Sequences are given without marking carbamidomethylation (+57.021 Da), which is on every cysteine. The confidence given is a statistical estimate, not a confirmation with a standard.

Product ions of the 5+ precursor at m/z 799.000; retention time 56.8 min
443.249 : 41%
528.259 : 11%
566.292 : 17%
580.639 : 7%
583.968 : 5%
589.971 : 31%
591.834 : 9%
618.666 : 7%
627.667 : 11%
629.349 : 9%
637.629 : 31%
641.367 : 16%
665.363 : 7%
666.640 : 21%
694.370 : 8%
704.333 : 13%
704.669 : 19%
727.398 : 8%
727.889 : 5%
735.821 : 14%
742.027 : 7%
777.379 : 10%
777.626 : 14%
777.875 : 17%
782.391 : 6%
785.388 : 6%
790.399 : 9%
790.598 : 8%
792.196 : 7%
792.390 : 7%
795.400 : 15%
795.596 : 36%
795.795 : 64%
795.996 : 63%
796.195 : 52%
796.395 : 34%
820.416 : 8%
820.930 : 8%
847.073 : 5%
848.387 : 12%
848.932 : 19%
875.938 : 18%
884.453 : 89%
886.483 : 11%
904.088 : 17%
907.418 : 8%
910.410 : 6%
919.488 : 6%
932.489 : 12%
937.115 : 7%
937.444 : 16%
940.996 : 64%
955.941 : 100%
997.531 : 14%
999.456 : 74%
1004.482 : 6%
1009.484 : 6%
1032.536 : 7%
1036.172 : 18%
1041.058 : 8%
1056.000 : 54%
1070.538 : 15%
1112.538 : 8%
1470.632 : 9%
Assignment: (carb)-RKPSASSKPSLVGDGEGAILSPSQKPHICDHCSAAFR
Assignment confidence: strong
Chemical formula: C168H272N54O55S2 | Calculated mass: 3989.9589 Da | Matched intensity: 82% | Source protein: Zinc finger protein 281 (ZNF281, Q9Y2X9) | Location: 235-271 | Species: Homo sapiens
Matched peaks:
  848.387 y7
  1470.632 y12
  735.821 y12^2+
  907.418 y15^2+
  955.941 y16^2+
  637.629 y16^3+
  999.456 y17^2+
  666.640 y17^3+
  1056.000 y18^2+
  704.333 y18^3+
  1112.538 y19^2+
  742.027 y19^3+
  904.088 y25^3+
  937.115 y26^3+
  1036.172 y29^3+
  443.249 b8^2+
  591.834 b11^2+
  641.367 b12^2+
  727.398 b14^2+
  820.416 b16^2+
  848.932 b17^2+
  566.292 b17^3+
  884.453 b18^2+
  589.971 b18^3+
  940.996 b19^2+
  627.667 b19^3+
  997.531 b20^2+
  665.363 b20^3+
  1041.058 b21^2+
  694.370 b21^3+
  875.938 b18-17^2+
  932.489 b19-17^2+
  1032.536 b21-17^2+
  795.400 prec-18^5+
  795.596 prec-17^5+
  704.669 y18^3+ M+1
  795.795 prec-17^5+ M+1
  795.996 prec-17^5+ M+2
  796.195 prec-17^5+ M+3
  937.444 y26^3+ M+1

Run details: Source species: Homo sapiens. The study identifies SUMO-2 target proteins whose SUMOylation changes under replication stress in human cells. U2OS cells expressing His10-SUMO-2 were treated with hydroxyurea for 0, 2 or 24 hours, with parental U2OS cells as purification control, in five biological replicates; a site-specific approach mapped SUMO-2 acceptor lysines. Conditions of this sample: strain: U2OS; treatment: untreated; time: 0 h; extract: His10-SUMO-2 conjugate purification (denaturing). The digesting enzyme was trypsin. Fragmentation by HCD.